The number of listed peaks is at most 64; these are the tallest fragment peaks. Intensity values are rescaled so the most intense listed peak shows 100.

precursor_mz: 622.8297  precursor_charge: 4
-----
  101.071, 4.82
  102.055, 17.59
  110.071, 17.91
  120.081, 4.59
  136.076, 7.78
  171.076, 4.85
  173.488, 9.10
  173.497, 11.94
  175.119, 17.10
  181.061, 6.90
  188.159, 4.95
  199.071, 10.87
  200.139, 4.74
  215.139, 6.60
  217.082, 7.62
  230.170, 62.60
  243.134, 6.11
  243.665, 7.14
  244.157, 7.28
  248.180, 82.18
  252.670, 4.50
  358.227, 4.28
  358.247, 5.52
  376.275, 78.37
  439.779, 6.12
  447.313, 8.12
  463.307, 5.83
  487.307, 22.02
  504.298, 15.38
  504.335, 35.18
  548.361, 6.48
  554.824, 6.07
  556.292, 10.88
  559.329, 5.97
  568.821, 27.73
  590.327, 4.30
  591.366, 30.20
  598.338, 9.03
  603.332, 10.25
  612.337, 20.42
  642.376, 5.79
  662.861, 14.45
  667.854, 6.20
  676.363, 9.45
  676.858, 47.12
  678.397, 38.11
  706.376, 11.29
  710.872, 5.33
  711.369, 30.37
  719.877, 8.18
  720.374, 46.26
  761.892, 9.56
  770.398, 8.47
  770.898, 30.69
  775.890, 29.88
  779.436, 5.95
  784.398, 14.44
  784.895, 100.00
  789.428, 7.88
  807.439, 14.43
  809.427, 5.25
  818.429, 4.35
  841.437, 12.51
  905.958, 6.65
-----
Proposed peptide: (tmt)-QK(tmt)YEESQ(deam)SELESSQK(tmt) (prob. 95%)
Modifications: a TMT 6/10/11-plex tag on the N-terminus, a TMT 6/10/11-plex tag on K2, deamidation on Q7 and a TMT 6/10/11-plex tag on K15; Elemental formula: C98[13C]12H177N22[15N]3O39; Calculated mass: 2487.2949 Da; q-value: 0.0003; Order not fixed by the main ion series: none
Annotation: [(101.07, "Imm-Q"), (102.06, "Imm-E"), (136.08, "Imm-Y"), (199.07, "internal ES-H2O"), (215.14, "internal EL-CO"), (217.08, "internal ES"), (230.17, "cleaved tag"), (243.13, "internal EL"), (244.16, "y2-NH3²⁺"), (252.67, "y2²⁺"), (358.23, "b1"), (358.25, "b2²⁺"), (376.28, "y1"), (439.78, "b3²⁺"), (487.31, "y2-NH3"), (504.30, "b4²⁺"), (504.34, "y2"), (568.82, "b5²⁺"), (591.37, "y3"), (603.33, "b6-H2O²⁺"), (612.34, "b6²⁺"), (667.85, "b7-H2O²⁺"), (676.86, "b7²⁺"), (678.40, "y4"), (711.37, "b8-H2O²⁺"), (720.37, "b8²⁺"), (775.89, "b9-H2O²⁺"), (784.90, "b9²⁺"), (789.43, "y5-H2O"), (807.44, "y5"), (841.44, "b10²⁺"), (905.96, "b11²⁺")]

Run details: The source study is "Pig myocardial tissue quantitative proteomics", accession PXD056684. The sample under study is from Sus scrofa domesticus. The sample: strain: Large White; material: myocardial tissue. Proteins were subjected to digestion with trypsin. The mass spectrometer used was Orbitrap Fusion, with HCD as the fragmentation method.